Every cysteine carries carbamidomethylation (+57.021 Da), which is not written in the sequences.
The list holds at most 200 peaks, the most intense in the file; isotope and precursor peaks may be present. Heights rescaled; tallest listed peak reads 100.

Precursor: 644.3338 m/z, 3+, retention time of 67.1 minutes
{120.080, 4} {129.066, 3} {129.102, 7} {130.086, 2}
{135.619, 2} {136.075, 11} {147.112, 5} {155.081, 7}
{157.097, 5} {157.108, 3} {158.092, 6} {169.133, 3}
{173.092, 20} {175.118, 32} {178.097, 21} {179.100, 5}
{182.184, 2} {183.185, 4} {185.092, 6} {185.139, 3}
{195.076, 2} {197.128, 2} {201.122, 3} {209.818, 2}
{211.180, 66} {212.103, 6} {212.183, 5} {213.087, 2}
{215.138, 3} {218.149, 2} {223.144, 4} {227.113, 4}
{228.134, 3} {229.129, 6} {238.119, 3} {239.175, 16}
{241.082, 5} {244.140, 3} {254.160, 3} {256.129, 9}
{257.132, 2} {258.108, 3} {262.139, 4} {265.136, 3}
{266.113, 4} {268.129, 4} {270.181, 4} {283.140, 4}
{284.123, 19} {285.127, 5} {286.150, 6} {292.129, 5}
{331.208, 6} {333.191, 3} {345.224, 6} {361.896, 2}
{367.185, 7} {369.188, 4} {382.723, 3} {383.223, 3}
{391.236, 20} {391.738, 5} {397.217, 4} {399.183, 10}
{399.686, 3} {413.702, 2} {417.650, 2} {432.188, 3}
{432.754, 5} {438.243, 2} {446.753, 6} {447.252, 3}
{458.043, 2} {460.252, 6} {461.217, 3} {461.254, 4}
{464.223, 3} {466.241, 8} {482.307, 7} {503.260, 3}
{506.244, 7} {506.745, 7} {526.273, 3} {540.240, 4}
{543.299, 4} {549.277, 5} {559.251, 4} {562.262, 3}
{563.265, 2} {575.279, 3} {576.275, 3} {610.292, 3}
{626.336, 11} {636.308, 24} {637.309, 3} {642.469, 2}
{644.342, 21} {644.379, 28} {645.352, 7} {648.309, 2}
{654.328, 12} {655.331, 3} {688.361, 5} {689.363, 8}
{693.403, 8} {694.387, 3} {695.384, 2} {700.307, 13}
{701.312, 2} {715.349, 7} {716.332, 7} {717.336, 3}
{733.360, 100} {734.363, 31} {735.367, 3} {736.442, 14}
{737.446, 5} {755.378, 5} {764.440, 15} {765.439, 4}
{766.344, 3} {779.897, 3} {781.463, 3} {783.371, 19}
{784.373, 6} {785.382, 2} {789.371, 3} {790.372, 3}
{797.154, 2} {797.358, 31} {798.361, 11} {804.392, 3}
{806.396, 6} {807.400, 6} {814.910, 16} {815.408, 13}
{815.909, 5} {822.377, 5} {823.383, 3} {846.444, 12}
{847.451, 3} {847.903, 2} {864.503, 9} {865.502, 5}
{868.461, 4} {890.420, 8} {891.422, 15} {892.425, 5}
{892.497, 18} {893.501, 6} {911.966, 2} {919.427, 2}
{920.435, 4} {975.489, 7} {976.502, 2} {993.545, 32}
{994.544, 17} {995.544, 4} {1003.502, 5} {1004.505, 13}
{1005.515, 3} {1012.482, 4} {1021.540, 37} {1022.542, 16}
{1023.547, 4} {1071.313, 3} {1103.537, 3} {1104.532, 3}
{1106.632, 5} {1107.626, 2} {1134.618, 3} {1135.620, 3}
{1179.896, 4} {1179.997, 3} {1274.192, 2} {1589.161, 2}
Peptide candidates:
1) [+26.0157]-VLSRPNAQELPSM[+15.9949]YQR - moderate
Measured neutral mass: 1929.980 Da
Assigned peaks: 175.118 [y1 +R], 466.241 [y3 +YQ], 700.307 [y5 +SM[+15.9949]], 797.358 [y6 +P], 399.183 [y6++], 239.175 [b2 +[+26.0157]-VL], 482.307 [b4 +SR], 693.403 [b6 +PN], 764.440 [b7 +A], 382.723 [b7++], 892.497 [b8 +Q], 446.753 [b8++], 1021.540 [b9 +E], 1134.618 [b10 +L], 814.910 [b14++], 157.108 [y1-H2O], 158.092 [y1-NH3], 286.150 [y2-NH3], 549.277 [y4-CH4SO], 636.308 [y5-CH4SO], 733.360 [y6-CH4SO], 367.185 [y6-CH4SO++], 846.444 [y7-CH4SO], 975.489 [y8-CH4SO], 716.332 [y12-H2O++], 438.243 [b8-NH3++], 1004.505 [b9-NH3], 806.396 [b14-NH3++], 211.180 [a2], 736.442 [a7], 864.503 [a8], 993.545 [a9], 1106.632 [a10], 283.140 [internal PNA], 540.240 [internal PNAQE], 136.075 [immonium Y], 212.183 [a2 M+1], 399.686 [y6++ M+1], 447.252 [b8++ M+1], 637.309 [y5-CH4SO M+1], 701.312 [y5 M+1], 734.363 [y6-CH4SO M+1], 735.367 [y6-CH4SO M+2], 737.446 [a7 M+1], 765.439 [b7 M+1], 798.361 [y6 M+1], 815.408 [b14++ M+1], 815.909 [b14++ M+2], 847.451 [y7-CH4SO M+1], 865.502 [a8 M+1], 893.501 [b8 M+1], 994.544 [a9 M+1], 995.544 [a9 M+2], 1005.515 [b9-NH3 M+1], 1022.542 [b9 M+1], 1023.547 [b9 M+2], 1107.626 [a10 M+1], 1135.620 [b10 M+1]

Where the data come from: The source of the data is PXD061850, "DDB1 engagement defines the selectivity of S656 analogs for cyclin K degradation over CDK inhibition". The sample was taken from Homo sapiens. OCI-AML5 cells treated with DMSO or 8 µM S656 for 5 h, lysed in Triton X-100 buffer, trypsin digested; Q Exactive HF with FAIMS stepping six compensation voltages, m/z 540-661 window; PEAKS X Pro and DEP analysis. The sample: strain: OCI-AML5; material: cells. Digestion of the proteins employed trypsin. The peptide ions were fragmented by HCD; the mass spectrometer was Q Exactive HF.